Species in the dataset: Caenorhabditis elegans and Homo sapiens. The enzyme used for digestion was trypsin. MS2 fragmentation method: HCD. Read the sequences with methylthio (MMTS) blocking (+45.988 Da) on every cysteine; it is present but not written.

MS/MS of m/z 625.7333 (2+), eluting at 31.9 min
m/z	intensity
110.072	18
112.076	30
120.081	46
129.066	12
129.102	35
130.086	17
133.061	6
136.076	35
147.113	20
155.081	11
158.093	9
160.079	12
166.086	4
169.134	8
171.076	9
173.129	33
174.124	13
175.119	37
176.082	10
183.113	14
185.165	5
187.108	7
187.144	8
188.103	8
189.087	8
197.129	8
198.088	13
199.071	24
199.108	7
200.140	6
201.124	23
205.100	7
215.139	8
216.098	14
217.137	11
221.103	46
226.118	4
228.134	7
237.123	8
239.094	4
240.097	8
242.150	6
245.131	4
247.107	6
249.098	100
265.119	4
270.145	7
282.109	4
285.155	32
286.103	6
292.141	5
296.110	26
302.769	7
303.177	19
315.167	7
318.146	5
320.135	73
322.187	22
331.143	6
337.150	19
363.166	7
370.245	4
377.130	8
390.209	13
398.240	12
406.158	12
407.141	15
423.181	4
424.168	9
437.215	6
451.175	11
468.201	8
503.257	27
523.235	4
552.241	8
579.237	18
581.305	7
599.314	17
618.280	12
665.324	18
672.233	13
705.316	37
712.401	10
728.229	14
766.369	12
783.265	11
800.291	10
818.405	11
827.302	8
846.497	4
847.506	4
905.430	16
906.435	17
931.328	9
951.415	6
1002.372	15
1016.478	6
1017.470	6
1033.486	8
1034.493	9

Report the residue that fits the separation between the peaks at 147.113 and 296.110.
The gap comes to 148.997. The residue that fits is cysteine (C) with methylthio (MMTS) blocking, residue mass 148.997.

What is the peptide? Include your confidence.
[Gln->pyro-Glu]-QHAMQCVQCK (99%)

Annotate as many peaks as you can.
Imm-H = 110.072, y(1)-H2O = 129.102, y(1)-NH3 = 130.086, y(1) = 147.113, a(2) = 221.103, b(2) = 249.098, a(3) = 292.141, y(2) = 296.110, b(3) = 320.135, internal-AMQ = 331.143, internal-QCV = 377.130, y(3)-H2O = 406.158, y(3)-NH3 = 407.141, a(4) = 423.181, y(3) = 424.168, b(4) = 451.175, internal-HAMQ = 468.201, y(4) = 523.235, b(5) = 579.237, y(5) = 672.233, b(6) = 728.229, y(6)-NH3 = 783.265, y(6) = 800.291, b(7) = 827.302, y(7) = 931.328, y(8) = 1002.372

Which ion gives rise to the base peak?
For m/z 249.098, the assignment is b(2): the first 2 residues (QH), charge 1+.